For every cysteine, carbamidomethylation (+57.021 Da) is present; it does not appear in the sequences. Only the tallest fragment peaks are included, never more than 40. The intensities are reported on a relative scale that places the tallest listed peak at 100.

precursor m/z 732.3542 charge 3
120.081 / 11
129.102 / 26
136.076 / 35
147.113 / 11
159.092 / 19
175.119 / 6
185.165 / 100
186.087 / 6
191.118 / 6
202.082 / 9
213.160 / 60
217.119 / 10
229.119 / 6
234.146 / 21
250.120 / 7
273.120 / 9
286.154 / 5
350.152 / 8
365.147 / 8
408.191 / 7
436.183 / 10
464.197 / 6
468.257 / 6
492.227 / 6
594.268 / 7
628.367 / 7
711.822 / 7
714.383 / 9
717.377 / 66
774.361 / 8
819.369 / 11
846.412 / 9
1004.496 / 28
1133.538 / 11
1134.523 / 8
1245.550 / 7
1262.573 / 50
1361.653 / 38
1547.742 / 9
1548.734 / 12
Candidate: IVASNYWVEEGTEPKEESK, probability 99%
Modifications: none
Theoretical neutral mass: 2194.0430 Da
Error: -1.0 ppm
Bond coverage: 11 of 18
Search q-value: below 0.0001
Species: Solanum lycopersicum
Stretches of unproven order: I1-V2, A3-Y6, G11-T12, P14-K15
Fragment annotation:
- y1-H2O, 129.102
- immonium Y, 136.076
- y1, 147.113
- immonium W, 159.092
- a2, 185.165
- internal SN, 202.082
- b2, 213.160
- y2-NH3, 217.119
- internal VE, 229.119
- y2, 234.146
- internal ASN, 273.120
- internal WV, 286.154
- internal YW, 350.152
- internal SNY, 365.147
- internal ASNY, 436.183
- y4, 492.227
- y6, 717.377
- y13^2, 774.361
- y7, 846.412
- y9, 1004.496
- y10, 1133.538
- y11-NH3, 1245.550
- y11, 1262.573
- y12, 1361.653
- y13, 1547.742
- y13 iso1, 1548.734

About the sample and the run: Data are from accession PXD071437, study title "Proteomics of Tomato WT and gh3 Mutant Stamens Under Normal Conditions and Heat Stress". Sample from Solanum lycopersicum. Experimental condition: strain: Micro-Tom; material: stamens from 10 mm floral buds. Enzymatic digestion was performed using trypsin. Spectra from Q Exactive.